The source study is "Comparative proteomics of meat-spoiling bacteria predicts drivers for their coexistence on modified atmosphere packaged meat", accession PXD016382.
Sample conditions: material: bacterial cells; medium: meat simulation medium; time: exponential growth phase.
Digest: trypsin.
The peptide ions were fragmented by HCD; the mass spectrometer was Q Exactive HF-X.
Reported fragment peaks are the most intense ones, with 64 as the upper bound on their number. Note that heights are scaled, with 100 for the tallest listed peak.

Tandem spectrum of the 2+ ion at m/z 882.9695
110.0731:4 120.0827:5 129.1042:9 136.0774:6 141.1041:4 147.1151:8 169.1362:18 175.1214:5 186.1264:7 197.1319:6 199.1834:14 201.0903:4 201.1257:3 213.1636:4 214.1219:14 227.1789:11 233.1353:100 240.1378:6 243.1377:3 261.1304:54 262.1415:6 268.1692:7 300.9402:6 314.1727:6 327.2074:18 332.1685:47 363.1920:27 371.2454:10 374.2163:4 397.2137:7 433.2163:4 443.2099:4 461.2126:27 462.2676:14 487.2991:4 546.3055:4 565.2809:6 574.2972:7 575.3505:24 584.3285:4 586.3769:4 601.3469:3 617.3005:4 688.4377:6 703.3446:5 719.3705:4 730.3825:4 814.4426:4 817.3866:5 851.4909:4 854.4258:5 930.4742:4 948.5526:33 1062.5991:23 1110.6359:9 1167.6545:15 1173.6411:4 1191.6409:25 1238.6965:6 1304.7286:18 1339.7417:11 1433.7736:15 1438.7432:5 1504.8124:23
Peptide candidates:
1. M[Oxidation]IAELENPYILVTDK	99%
Modifications: oxidation on M1; Calculated monoisotopic mass: 1763.9015 Da; Error: +13.0 ppm; Intensity explained: 73%; Bond coverage: 12 of 14; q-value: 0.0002; Observed mass: 1763.924 Da
Fragment assignments: 233.1353 is a2 | 261.1304 is b2 | 332.1685 is b3 | 948.5526 is y8 | 461.2126 is b4 | 363.1920 is y3 | 1191.6409 is y10 | 575.3505 is y5 | 1062.5991 is y9 | 1504.8124 is y13 | 1304.7286 is y11 | 1433.7736 is y12 | 199.1834 is internal-IL-CO | 227.1789 is internal-IL | 129.1042 is y1-H2O | 147.1151 is y1 | 574.2972 is b5 | 397.2137 is b4-CH4SO | 268.1692 is b3-CH4SO | 314.1727 is internal-IAE | 688.4377 is y6 | 197.1319 is b2-CH4SO | 136.0774 is Y immonium | 262.1415 is y2 | 817.3866 is b7 | 703.3446 is b6 | 201.0903 is internal-AE | 546.3055 is a5 | 487.2991 is internal-PYIL | 1173.6411 is y10-H2O | 213.1636 is internal-LV | 851.4909 is y7 | 433.2163 is a4 | 201.1257 is internal-VT | 243.1377 is internal-EL
Probably mixed in: NVLVTAGPTIEAIDPVR/2 at m/z 883.01, with 175.1214 is y1 | 214.1219 is b2 | 327.2074 is b3 | 371.2454 is y3 | 1110.6359 is y10 | 1167.6545 is y11 | 1238.6965 is y12 | 1339.7417 is y13